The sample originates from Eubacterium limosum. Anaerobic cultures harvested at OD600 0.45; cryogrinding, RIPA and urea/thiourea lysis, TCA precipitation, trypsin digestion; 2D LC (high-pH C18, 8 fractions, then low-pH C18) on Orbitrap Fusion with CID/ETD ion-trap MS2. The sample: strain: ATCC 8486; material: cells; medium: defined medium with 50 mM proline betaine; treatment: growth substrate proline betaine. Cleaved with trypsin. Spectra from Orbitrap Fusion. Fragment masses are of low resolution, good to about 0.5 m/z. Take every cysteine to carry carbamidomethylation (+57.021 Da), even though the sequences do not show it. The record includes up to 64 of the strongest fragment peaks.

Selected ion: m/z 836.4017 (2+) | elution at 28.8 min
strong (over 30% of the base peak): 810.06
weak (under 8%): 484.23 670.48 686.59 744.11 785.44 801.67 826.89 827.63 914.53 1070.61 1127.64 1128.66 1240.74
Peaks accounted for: 670.48 = y6, 785.44 = y7, 914.53 = y8, 1127.64 = y11, 1240.74 = y12, 1128.66 = y11 isotope
Best hit: ANDMLGGVEDSVSHLK
Conf.: fairly confident
Close rivals: none found
PTMs: none; Protein match: DUF948 domain-containing protein (B2M23_11740, A0AAC9W3E0); Protein positions: 73-88; Stretches of unproven order: A1-M4, G6-V8, S11-K16